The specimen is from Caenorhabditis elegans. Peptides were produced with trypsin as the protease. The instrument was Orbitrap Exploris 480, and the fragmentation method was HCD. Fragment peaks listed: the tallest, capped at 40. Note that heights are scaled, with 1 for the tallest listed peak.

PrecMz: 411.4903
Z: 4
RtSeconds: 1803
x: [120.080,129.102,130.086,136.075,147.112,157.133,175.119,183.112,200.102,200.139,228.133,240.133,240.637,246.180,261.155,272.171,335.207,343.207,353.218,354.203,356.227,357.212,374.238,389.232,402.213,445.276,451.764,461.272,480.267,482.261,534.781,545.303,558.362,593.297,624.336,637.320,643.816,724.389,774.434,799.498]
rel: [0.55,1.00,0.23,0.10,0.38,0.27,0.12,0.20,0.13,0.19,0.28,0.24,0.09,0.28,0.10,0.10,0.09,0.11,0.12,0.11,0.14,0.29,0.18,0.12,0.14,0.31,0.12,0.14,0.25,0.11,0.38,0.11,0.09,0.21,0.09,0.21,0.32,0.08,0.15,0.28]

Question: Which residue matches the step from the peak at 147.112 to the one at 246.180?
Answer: The separation is 99.068, consistent with valine (V) at residue mass 99.068.

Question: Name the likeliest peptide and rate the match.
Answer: QKLEELKTDLAQVK (prob. 0.99)

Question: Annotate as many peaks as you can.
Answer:
b2-18^2: 120.080
y1-18: 129.102
y1-17: 130.086
y1: 147.112
internal AQ: 200.102
internal QV-28: 200.139
internal QV: 228.133
b2-17: 240.133
y2: 246.180
b3-17: 353.218
y3-18: 356.227
y3-17: 357.212
y3: 374.238
y4: 445.276
y8^2: 451.764
b4-17: 482.261
b9-17^2: 534.781
y5: 558.362
b6-17: 724.389
y7: 774.434